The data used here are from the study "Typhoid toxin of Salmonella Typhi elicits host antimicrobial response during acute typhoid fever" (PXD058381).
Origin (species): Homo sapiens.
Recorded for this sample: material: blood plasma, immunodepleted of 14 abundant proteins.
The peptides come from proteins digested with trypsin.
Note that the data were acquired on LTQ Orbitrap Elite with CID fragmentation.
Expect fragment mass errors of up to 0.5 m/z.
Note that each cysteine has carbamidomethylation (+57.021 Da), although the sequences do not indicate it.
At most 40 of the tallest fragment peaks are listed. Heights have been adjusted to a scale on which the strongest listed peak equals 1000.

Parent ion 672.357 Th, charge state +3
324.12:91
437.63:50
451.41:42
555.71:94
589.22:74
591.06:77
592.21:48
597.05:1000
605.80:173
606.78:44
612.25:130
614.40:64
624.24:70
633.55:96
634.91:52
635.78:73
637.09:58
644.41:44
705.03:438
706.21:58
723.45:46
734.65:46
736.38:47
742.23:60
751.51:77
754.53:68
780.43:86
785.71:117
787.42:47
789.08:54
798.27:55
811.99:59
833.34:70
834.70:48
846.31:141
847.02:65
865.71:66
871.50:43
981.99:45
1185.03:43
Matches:
- (pyro)-QDPPSVVVTSHQAPGEKKK (near certain, 98%)
Modifications: cyclisation to pyroglutamate on the N-terminus
Bonds covered: 7 of 18
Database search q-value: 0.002
Stretches of unproven order: Q1-D2, P4-S5, S10-G15, E16-K19
Annotation:
324.12 → b3
555.71 → y10++
597.05 → y17+++
605.80 → y11++
705.03 → y13++
742.23 → b15++
754.53 → y14++
787.42 → b8-H2O
846.31 → y16++